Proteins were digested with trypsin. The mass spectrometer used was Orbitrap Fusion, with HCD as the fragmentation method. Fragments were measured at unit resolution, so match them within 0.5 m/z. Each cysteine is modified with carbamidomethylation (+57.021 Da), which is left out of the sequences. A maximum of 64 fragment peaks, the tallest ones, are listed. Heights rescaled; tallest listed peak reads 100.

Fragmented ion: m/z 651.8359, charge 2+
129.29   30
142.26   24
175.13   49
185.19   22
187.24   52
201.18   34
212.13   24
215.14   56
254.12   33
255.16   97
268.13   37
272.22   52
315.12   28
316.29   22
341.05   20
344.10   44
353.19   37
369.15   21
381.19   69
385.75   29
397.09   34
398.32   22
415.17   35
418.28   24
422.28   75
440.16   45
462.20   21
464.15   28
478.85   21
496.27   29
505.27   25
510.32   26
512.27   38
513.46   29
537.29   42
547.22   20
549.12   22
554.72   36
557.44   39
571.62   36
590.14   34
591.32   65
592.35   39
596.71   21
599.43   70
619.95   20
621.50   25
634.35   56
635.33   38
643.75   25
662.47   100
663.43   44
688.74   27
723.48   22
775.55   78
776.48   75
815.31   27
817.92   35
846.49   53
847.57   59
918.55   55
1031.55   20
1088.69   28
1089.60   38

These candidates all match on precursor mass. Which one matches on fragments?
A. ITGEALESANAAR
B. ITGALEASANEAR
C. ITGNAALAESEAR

Answer: C (ITGNAALAESEAR). Looking at matched b and y ions, we get 5 for A, 6 for B and 11 for C.

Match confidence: 0.99
Peaks accounted for:
- y1+, 175.13
- a2+, 187.24
- b2+, 215.14
- b3+, 272.22
- b4-NH3+, 369.15
- y4+, 462.20
- b6-H2O+, 510.32
- y5+, 591.32
- y6+, 662.47
- y6+ iso1, 663.43
- y7+, 775.55
- y8+, 846.49
- y10+, 1031.55
- y11+, 1088.69